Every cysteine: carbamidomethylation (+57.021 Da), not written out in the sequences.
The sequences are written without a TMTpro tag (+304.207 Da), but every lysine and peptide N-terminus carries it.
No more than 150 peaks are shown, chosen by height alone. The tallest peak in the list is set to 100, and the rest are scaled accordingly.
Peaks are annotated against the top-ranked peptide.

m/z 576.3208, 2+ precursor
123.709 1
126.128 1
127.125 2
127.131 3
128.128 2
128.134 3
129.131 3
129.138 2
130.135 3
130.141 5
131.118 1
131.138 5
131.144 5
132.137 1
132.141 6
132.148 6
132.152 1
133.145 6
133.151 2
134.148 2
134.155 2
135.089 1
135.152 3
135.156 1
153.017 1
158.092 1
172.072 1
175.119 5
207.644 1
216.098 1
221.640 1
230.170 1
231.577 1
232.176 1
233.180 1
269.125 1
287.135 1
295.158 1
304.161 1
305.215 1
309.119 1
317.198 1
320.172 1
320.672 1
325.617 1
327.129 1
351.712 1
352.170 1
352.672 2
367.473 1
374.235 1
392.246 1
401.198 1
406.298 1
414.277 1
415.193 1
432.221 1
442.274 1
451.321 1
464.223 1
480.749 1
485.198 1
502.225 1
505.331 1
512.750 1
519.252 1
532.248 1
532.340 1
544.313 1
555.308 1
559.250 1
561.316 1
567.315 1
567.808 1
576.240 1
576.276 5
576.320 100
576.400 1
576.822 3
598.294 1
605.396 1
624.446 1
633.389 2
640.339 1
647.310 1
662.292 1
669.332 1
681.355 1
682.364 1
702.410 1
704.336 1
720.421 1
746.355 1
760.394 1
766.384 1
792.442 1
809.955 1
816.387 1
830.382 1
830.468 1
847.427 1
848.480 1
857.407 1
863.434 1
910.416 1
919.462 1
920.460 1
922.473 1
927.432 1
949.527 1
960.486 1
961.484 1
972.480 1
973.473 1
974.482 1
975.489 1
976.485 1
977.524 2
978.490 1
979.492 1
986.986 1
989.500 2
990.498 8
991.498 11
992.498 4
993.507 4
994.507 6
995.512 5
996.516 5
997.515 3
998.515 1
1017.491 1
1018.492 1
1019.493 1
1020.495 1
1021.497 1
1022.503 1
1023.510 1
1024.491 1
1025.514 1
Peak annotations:
* 126.128 = reporter ion
* 127.125 = reporter ion
* 127.131 = reporter ion
* 128.128 = reporter ion
* 128.134 = reporter ion
* 129.131 = reporter ion
* 129.138 = reporter ion
* 130.135 = reporter ion
* 130.141 = reporter ion
* 131.138 = reporter ion
* 131.144 = reporter ion
* 132.137 = reporter ion
* 132.141 = reporter ion
* 132.148 = reporter ion
* 132.152 = reporter ion
* 133.145 = reporter ion
* 133.151 = reporter ion
* 134.148 = reporter ion
* 134.155 = reporter ion
* 135.152 = reporter ion
* 135.156 = reporter ion
* 158.092 = y(1)-17
* 175.119 = y(1)
* 287.135 = y(2)-17
* 304.161 = y(2)
* 305.215 = tag ion
* 392.246 = b(1)
* 415.193 = y(3)-17
* 432.221 = y(3)
* 502.225 = y(4)-17
* 505.331 = b(2)
* 519.252 = y(4)
* 567.315 = p-18^2
* 567.808 = p-17^2
* 576.320 = p^2
* 576.822 = p^2+i
* 605.396 = a(3)
* 633.389 = b(3)
* 647.310 = y(5)
* 702.410 = b(4)-18
* 720.421 = b(4)
* 760.394 = y(6)
* 830.468 = b(5)-18
* 848.480 = b(5)
* 949.527 = a(6)
* 960.486 = b(6)-17
* 961.484 = b(6)-17+i
* 977.524 = b(6)
Call: SLQSQER [very high]
PTMs: only the fixed ones
Formula: C41[13C]7H83N13[15N]2O17
Calculated monoisotopic mass: 1150.6267 Da
Error: +0.3 ppm
Backbone bonds with an ion: 6 of 6
Protein match: Endonuclease domain-containing 1 protein (Endod1, Q8C522)
Protein's organism: Mus musculus
Precursor neutral mass: 1150.627 Da

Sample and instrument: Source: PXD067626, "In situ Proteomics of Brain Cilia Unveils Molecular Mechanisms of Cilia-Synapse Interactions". The origin of the sample is Mus musculus. Experimental condition: extract: streptavidin-enriched biotinylated proteins; fraction: fraction 5. The enzyme used for digestion was trypsin. Ions fragmented via HCD.